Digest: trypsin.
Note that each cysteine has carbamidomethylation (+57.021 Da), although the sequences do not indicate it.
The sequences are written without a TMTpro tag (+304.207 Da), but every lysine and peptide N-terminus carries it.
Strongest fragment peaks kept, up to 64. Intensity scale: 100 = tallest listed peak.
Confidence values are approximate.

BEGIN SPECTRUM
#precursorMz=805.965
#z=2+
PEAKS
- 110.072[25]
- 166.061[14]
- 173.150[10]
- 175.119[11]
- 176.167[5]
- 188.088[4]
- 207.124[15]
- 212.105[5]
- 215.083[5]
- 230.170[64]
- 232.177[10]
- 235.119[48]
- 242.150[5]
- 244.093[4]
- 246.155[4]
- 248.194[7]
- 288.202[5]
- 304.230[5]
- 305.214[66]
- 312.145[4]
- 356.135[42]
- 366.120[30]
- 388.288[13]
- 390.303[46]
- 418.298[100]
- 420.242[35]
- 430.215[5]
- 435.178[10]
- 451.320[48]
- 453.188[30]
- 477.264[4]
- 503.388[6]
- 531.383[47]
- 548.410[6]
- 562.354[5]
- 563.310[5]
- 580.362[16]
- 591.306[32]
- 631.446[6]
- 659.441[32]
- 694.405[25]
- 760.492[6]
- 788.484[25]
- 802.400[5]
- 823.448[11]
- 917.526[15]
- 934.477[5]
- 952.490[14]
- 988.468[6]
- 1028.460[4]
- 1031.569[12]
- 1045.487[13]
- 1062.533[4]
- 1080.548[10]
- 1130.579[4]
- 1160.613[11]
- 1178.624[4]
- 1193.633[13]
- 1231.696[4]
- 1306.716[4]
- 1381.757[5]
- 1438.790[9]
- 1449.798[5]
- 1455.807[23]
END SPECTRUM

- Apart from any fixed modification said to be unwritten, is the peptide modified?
  Modifications to report: none.

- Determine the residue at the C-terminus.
  Lysine, symbol K.

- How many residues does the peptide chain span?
  Residues: 8.

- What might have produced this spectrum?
  LLQEENEK (prob. 99%)

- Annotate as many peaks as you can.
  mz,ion
242.150,internal-LQ
244.093,internal-EN
305.214,intact tag
390.303,a1
418.298,b1
451.320,y1
503.388,a2
531.383,b2
562.354,y2-H2O
580.362,y2
631.446,a3
659.441,b3
694.405,y3
760.492,a4
788.484,b4
823.448,y4
917.526,b5
934.477,y5-H2O
952.490,y5
1031.569,b6
1062.533,y6-H2O
1080.548,y6
1160.613,b7
1193.633,y7

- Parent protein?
  Cingulin-like protein 1 (CGNL1, Q0VF96), residues 826 to 833.

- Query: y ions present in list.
  y1, y2, y3, y4, y5, y6 and y7.

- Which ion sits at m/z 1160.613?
  That peak, m/z 1160.613, is b7: the first 7 residues (LLQEENE), charge 1+.

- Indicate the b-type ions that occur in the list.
  b1, b2, b3, b4, b5, b6 and b7.